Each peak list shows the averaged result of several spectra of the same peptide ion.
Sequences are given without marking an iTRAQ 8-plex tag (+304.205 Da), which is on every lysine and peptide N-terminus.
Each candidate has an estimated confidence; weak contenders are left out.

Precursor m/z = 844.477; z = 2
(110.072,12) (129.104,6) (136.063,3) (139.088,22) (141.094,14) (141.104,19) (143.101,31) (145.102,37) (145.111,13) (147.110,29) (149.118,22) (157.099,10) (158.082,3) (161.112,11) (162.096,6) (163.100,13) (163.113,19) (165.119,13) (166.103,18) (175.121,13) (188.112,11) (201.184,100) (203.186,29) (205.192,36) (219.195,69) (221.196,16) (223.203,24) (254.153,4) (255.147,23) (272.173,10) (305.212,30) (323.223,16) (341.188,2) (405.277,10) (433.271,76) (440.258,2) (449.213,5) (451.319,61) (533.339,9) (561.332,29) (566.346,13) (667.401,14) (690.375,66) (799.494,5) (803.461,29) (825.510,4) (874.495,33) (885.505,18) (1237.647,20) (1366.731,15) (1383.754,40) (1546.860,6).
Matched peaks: 451.319 y(1), 566.346 y(2), 667.401 y(3), 885.505 y(5), 433.271 b(1), 561.332 b(2), 690.375 b(3), 803.461 b(4), 874.495 b(5), 1237.647 b(8), 405.277 a(1), 533.339 a(2), 305.212 tag ion
ID: QQEIAFTDK
Conf.: 99%
Molecular formula: C61[13C]14H122N18[15N]2O23
Share of listed intensity explained: 36%
Protein: Histidine-binding periplasmic protein (hisJ, P0AEU0)
Location: 100-108
Protein's organism: Escherichia coli

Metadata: Species sampled: Escherichia coli. Fragmentation | HCD.